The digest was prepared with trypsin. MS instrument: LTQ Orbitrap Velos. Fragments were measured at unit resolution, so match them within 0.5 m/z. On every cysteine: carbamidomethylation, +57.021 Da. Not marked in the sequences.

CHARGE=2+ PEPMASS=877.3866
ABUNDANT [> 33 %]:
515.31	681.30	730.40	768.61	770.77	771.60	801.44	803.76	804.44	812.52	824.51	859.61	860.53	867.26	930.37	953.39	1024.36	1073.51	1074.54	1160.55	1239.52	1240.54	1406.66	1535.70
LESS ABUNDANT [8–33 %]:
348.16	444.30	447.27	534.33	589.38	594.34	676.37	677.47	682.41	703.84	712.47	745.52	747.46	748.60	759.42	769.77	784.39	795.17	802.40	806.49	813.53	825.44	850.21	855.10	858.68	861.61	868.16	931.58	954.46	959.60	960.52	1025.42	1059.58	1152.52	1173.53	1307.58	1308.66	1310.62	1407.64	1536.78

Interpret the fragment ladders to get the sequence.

The neutral mass of the precursor (m/z 877.3866, 2+) is 1752.759 Da.

Here is the y series, read from the C-terminus and starting from water plus a proton (19.018):
y? 348.16: +329.14 = an unassigned stretch
y? 447.27: +99.11 = V
y? 594.34: +147.07 = F
y? 681.30: +86.96 = S
y? 824.51: +143.21 = an unassigned stretch
y? 953.39: +128.88 = E
y? 1024.36: +70.97 = A
y? 1152.52: +128.16 = K/Q
y? 1239.52: +87.00 = S
y? 1310.62: +71.10 = A
Subtract the last y ion from the whole peptide (MH+): 443.15 = an unassigned stretch

The b series goes from the N-terminus, and its starting value is a proton (1.007):
b? 444.30: +443.29 = an unassigned stretch
b? 515.31: +71.01 = A
b? 730.40: +215.09 = a gap that could be K/Q + S, or N + T
b? 801.44: +71.04 = A
b? 930.37: +128.93 = E
b? 1073.51: +143.14 = an unassigned stretch
b? 1160.55: +87.04 = S
b? 1307.58: +147.03 = F
b? 1406.66: +99.08 = V
b? 1535.70: +129.04 = E
Remaining mass between the last b ion and MH+ - H2O: 200.06 = a gap that could be A + E, or L/I + S, or T + V

So far the sequence reads [gap 443.29]AS(K/Q)AE[gap 143.14]SFVE[gap 200.06], with masses in place of the unread parts.

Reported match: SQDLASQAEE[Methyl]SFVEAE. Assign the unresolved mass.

Gap 443.29 -> SQDL (443.202)
Gap 143.14 -> E[Methyl] (143.058)
Gap 200.06 -> AE (200.080)
Whole peptide: calculated 1752.769 Da, measured 1752.759.

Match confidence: probable
Ions assigned: 348.16: y3+, 447.27: y4+, 594.34: y5+, 681.30: y6+, 824.51: y7+, 953.39: y8+, 1024.36: y9+, 1152.52: y10+, 1239.52: y11+, 1310.62: y12+, 444.30: b4+, 515.31: b5+, 730.40: b7+, 801.44: b8+, 930.37: b9+, 1073.51: b10+, 1160.55: b11+, 1307.58: b12+, 1406.66: b13+, 1535.70: b14+, 712.47: b7-H2O+, 784.39: b8-NH3+, 682.41: y6+ iso1, 802.40: b8+ iso1, 825.44: y7+ iso1, 954.46: y8+ iso1, 1025.42: y9+ iso1, 1074.54: b10+ iso1, 1240.54: y11+ iso1, 1308.66: b12+ iso1, 1407.64: b13+ iso1, 1536.78: b14+ iso1